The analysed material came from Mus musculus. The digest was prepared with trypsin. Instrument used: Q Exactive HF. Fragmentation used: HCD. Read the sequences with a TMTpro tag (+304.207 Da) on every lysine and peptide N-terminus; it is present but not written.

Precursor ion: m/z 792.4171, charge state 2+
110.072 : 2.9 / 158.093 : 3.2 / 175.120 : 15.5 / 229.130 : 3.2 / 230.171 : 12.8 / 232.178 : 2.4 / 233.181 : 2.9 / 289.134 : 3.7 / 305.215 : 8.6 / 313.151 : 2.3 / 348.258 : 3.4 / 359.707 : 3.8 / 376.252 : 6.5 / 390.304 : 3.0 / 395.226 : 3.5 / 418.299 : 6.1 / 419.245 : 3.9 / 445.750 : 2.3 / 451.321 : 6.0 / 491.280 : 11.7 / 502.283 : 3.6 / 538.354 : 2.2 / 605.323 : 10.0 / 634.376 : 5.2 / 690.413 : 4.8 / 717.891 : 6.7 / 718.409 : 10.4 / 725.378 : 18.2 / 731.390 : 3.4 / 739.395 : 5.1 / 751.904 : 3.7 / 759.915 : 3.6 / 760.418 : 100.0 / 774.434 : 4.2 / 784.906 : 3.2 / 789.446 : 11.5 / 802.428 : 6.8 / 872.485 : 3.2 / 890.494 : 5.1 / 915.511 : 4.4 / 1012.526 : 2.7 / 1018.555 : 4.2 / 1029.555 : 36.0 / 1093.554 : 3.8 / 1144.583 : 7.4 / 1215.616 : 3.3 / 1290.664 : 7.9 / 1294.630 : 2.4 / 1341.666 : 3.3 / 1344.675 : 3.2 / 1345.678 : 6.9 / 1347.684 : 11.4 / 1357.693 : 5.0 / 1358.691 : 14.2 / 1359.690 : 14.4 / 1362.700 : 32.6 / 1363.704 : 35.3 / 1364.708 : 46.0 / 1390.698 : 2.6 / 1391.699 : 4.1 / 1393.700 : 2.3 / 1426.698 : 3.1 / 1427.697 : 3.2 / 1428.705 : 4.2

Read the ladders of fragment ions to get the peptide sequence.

A neutral mass of 1582.820 Da follows from the precursor at m/z 792.4171 with charge 2+.

y ladder from the C-terminus, baseline water + proton = 19.018:
y1 175.120: +156.102 = R
y3 419.245: +244.125 = possibly F + P, or L/I + M
y? 1093.554: +674.309 = a gap, not read here
Whole peptide (MH+) minus the last y ion: 490.27 = possibly W, or A + D, or E + G, after taking off the terminal +304.21

b ladder (N-terminus first), start = proton (1.007):
b1 376.252: +375.245 = A with the terminal +304.21
b2 491.280: +115.028 = D
b3 605.323: +114.043 = N
b4 718.409: +113.086 = L/I
b5 789.446: +71.037 = A
b6 890.494: +101.048 = T
b7 1018.555: +128.061 = Q

Given the precursor mass, the b ion at 1018.555 and the y ion at 419.245 break bonds that are 147.03 apart: M(+15.99)

What the steps support is ADNLATQM(ox)[gap 244.125]R; they leave the rest open. I and L are not distinguished.

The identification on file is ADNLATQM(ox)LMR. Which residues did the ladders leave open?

244.125 Da is LM, whose residues add up to 244.125.
Its calculated mass is 1582.813 Da, and the precursor gives 1582.820.

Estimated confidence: 99%
Peak identities:
m/z 158.093: y1-NH3
m/z 175.120: y1
m/z 289.134: y2-NH3
m/z 305.215: intact tag
m/z 348.258: a1
m/z 376.252: b1
m/z 419.245: y3
m/z 491.280: b2
m/z 502.283: y4-CH4SO
m/z 605.323: b3
m/z 690.413: a4
m/z 718.409: b4
m/z 731.390: y6-CH4SO
m/z 760.418: precursor-CH4SO^2+
m/z 789.446: b5
m/z 802.428: y7-CH4SO
m/z 872.485: b6-H2O
m/z 890.494: b6
m/z 915.511: y8-CH4SO
m/z 1018.555: b7
m/z 1029.555: y9-CH4SO
m/z 1093.554: y9
m/z 1144.583: y10-CH4SO
m/z 1391.699: b10-H2O